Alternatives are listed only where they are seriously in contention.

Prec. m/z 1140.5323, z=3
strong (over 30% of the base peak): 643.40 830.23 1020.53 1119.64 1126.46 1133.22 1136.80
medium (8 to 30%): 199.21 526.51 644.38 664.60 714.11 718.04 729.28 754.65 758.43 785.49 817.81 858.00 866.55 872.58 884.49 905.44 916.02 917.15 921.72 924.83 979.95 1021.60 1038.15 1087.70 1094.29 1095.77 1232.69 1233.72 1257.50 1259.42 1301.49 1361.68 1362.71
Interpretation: LLPERKEVEETDEM[Oxidation]DQVELVDFDPNQER isolated at M+1 (very low); else LLPER[Deamidated]KEVEETDEM[Oxidation]DQVELVDFDPNQER (very low); else LLPERKEVEETDEM[Oxidation]DQ[Deamidated]VELVDFDPNQER (very low)
Fragment assignments for the leading candidate: 199.21 is a2 | 643.40 is y5 | 644.38 is y5 13C | 758.43 is y6 | 866.55 is b7 | 905.44 is y7 | 916.02 is b15++ | 979.95 is b16++ | 1020.53 is y8 | 1021.60 is y8 13C | 1094.29 is b18++ | 1119.64 is y9 | 1232.69 is y10 | 1233.72 is y10 13C | 1257.50 is b21++ | 1361.68 is y11

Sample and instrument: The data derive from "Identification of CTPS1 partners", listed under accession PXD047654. The sample originates from Homo sapiens. Cleaved with trypsin. MS/MS on Orbitrap Fusion, fragmentation by HCD. The fragment scans are low resolution (about ±0.5 m/z).